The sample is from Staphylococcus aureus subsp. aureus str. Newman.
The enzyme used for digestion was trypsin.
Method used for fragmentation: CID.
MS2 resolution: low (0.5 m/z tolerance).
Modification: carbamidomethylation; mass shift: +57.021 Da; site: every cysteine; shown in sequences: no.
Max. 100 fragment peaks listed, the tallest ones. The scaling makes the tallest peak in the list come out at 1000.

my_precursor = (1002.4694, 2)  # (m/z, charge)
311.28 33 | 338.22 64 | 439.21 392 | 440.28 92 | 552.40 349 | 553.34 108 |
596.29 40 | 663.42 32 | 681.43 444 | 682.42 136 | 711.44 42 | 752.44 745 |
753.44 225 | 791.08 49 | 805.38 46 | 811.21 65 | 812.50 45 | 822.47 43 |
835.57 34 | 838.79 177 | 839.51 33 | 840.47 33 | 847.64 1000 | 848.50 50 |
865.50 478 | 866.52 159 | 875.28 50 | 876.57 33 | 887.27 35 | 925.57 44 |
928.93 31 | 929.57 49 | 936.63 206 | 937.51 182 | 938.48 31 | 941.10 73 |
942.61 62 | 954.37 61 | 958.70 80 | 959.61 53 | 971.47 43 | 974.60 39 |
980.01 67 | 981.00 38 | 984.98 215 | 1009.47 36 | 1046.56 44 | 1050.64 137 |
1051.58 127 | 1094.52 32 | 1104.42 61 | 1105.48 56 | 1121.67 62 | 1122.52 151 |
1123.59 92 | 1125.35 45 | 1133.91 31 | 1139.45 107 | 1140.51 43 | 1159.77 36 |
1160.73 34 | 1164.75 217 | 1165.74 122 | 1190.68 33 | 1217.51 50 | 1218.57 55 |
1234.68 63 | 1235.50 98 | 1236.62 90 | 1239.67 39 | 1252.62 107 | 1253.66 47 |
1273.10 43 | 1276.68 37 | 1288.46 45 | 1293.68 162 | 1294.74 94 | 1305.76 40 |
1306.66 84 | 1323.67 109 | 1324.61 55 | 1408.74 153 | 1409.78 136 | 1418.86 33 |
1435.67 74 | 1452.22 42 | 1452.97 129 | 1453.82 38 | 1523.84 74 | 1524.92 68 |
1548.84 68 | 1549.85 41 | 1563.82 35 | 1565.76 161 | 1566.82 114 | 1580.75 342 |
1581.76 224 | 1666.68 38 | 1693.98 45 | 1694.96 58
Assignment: FYIGDDENNALAEITYR
P(correct): 0.99
Modified residues: none
Mass error: -1.5 ppm
Backbone bonds with an ion: 14 of 16
Source protein: Acetyltransferase, GNAT family protein (NWMN_2419, A0A0H3KAG0)
Residues: 16-32
Interpreted peaks: 311.28 b2, 338.22 y2, 439.21 y3, 440.28 y3 13C, 552.40 y4, 553.34 y4 13C, 596.29 b5, 663.42 y5-H2O, 681.43 y5, 682.42 y5 13C, 711.44 b6, 752.44 y6, 753.44 y6 13C, 791.08 y14++, 812.50 a7, 822.47 b7-H2O, 847.64 y15++, 865.50 y7, 866.52 y7 13C, 936.63 y8, 954.37 b8, 1050.64 y9, 1122.52 b10-NH3, 1123.59 b10-NH3 13C, 1139.45 b10, 1140.51 b10 13C, 1164.75 y10, 1165.74 y10 13C, 1234.68 b11-H2O, 1235.50 b11-NH3, 1236.62 b11-NH3 13C, 1252.62 b11, 1253.66 b11 13C, 1276.68 y11-NH3, 1293.68 y11, 1294.74 y11 13C, 1305.76 b12-H2O, 1306.66 b12-NH3, 1323.67 b12, 1324.61 b12 13C, 1408.74 y12, 1409.78 y12 13C, 1435.67 b13-NH3, 1523.84 y13, 1524.92 y13 13C, 1548.84 b14-NH3, 1549.85 b14-NH3 13C, 1563.82 y14-NH3, 1565.76 b14, 1566.82 b14 13C, 1580.75 y14, 1581.76 y14 13C, 1666.68 b15, 1693.98 y15, 1694.96 y15 13C